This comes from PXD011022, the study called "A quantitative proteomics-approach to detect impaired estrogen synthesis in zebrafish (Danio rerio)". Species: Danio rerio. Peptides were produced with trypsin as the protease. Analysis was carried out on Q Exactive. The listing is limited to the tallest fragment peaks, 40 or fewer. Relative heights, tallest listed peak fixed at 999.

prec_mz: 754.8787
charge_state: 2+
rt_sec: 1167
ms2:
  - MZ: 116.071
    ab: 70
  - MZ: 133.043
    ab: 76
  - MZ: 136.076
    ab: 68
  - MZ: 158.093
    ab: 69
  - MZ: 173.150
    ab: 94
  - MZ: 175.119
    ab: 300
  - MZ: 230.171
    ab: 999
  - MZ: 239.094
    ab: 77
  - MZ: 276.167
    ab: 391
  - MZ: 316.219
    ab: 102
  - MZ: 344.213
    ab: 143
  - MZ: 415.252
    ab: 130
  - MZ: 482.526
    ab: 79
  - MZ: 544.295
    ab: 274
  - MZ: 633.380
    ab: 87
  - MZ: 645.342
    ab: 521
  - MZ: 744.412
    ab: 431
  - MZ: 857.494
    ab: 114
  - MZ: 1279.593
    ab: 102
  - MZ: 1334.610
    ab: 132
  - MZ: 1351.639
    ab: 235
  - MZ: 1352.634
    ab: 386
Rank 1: (tmt)-NAETVLC(cam)SETR
Probability correct: 99%
Competing matches: none
PTMs: a TMT 6/10/11-plex tag on the N-terminus and carbamidomethylation on C7 | Theoretical neutral mass: 1507.7503 Da | Error: -5.0 ppm | Matched intensity: 73% | Backbone bonds with an ion: 8 of 10 | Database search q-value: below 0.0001 | From protein: Piwi-like protein 1 (piwil1, Q8UVX0) | Position in protein: 174-184 | Taxon: Danio rerio | Order not fixed by the main ion series: C7-E9
Assigned peaks: 230.171 is whole tag; 645.342 is b4; 744.412 is b5; 276.167 is y2; 175.119 is y1; 544.295 is b3; 344.213 is b1; 415.252 is b2; 857.494 is b6; 316.219 is a1; 133.043 is imm C(cam); 158.093 is y1-NH3